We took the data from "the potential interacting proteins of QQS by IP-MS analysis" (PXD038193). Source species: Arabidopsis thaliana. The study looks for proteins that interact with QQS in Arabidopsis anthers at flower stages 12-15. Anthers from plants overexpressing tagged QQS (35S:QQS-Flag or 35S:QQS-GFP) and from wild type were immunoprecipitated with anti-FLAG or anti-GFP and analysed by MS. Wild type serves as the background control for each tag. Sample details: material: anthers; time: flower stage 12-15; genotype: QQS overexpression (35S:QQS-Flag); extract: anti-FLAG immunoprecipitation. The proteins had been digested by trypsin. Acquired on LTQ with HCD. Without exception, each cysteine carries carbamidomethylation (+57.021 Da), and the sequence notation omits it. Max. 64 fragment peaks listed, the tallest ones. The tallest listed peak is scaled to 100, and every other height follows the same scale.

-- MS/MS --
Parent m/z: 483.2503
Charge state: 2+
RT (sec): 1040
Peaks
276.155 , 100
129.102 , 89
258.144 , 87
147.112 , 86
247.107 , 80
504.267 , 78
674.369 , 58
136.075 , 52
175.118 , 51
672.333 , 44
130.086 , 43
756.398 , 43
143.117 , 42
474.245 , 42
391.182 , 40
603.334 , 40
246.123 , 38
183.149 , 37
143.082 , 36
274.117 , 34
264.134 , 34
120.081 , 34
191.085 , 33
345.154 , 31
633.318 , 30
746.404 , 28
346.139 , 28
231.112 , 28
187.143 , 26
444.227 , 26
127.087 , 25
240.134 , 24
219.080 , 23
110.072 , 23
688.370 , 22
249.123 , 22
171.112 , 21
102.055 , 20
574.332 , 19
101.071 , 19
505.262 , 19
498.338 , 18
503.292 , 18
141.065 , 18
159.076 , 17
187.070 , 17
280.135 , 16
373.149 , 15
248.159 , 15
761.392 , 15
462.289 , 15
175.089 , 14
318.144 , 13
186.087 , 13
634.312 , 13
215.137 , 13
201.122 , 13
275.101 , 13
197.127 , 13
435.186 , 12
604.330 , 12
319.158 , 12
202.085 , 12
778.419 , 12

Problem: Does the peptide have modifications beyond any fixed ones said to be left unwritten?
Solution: No, there is none to report.

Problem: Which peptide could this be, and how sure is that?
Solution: QYAVLDEK
How sure: high, 99%

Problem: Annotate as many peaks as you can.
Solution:
- a1, 101.07
- Imm-E, 102.06
- y1-H2O, 129.10
- y1-NH3, 130.09
- Imm-Y, 136.08
- int. AV-CO, 143.12
- y1, 147.11
- int. AV, 171.11
- y2-H2O, 258.14
- a2, 264.13
- b2-H2O, 274.12
- b2-NH3, 275.10
- y2, 276.16
- b3-H2O, 345.15
- b3-NH3, 346.14
- y3, 391.18
- b4-H2O, 444.23
- p-H2O++, 474.25
- y4, 504.27
- y5, 603.33
- b6-H2O, 672.33
- y6, 674.37

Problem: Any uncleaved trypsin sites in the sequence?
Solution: The peptide contains none.

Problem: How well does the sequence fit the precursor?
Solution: By calculation the m/z is 483.2506, which means an error of -0.5 ppm.